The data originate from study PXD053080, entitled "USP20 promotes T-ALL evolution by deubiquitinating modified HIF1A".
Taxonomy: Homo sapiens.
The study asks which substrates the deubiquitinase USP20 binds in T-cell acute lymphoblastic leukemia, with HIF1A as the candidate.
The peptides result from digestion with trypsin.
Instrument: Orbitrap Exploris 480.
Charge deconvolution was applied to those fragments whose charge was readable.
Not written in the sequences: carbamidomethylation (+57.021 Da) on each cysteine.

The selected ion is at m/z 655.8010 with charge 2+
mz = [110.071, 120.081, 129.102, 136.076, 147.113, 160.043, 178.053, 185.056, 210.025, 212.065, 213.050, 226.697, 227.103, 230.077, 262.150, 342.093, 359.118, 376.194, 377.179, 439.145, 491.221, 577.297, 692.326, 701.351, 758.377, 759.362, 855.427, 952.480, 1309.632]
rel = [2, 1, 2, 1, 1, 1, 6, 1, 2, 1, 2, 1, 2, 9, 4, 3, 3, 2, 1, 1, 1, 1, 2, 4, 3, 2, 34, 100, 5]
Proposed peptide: DNEPPGPIDNSR (0.99)
Theoretical neutral mass: 1309.5899 Da; Precursor mass error: -1.8 ppm; Protein match: Ubiquitin carboxyl-terminal hydrolase 20 (USP20, Q9Y2K6); Species: Homo sapiens; Precursor neutral mass: 1309.587 Da
Fragment matches:
mz,ion
262.150,y2
376.194,y3
491.221,y4
701.351,y6
758.377,y7
855.427,y8
952.480,y9
230.077,b2
359.118,b3
212.065,b2-H2O
213.050,b2-NH3
342.093,b3-NH3
439.145,b4-NH3
227.103,internal EP
577.297,internal PPGPID